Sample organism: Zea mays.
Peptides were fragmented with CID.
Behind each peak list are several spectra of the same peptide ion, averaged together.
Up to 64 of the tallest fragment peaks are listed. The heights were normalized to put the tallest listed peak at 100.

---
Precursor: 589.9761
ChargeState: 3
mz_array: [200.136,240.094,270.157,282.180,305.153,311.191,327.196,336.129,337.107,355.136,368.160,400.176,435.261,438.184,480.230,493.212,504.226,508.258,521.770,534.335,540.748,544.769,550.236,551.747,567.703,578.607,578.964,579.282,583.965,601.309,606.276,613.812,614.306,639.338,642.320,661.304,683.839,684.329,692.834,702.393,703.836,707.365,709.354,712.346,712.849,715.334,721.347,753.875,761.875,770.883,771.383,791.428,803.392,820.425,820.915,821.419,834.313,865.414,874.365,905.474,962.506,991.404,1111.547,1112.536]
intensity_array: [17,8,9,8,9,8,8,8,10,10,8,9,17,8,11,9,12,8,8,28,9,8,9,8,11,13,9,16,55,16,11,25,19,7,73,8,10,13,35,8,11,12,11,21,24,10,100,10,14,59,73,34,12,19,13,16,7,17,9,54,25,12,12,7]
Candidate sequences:
1. QVVGTGPSHNQEVIFR (confidence 0.99)
Modifications: none
Elemental formula: C77H122N24O24
Intensity explained: 70%
Residues whose order the peaks leave open: Q11-E12, I14-R16
Assignments:
200.136  a2
305.153  y2-NH3
327.196  b3
435.261  y3
480.230  b10-H2O(2+)
521.770  y8(2+)
534.335  y4
544.769  b11-NH3(2+)
583.965  parent-H2O(3+)
613.812  y10(2+)
614.306  y10(2+) M+1
639.338  b7
642.320  y11(2+)
683.839  y12-H2O(2+)
684.329  y12-NH3(2+)
692.834  y12(2+)
709.354  b8-NH3
712.346  y13-H2O(2+)
712.849  y13-NH3(2+)
715.334  b14-NH3(2+)
721.347  y13(2+)
761.875  y14-H2O(2+)
770.883  y14(2+)
771.383  y14(2+) M+1
791.428  y6
820.425  y15(2+)
820.915  y15(2+) M+1
821.419  y15(2+) M+2
905.474  y7
1111.547  y9-H2O
1112.536  y9-NH3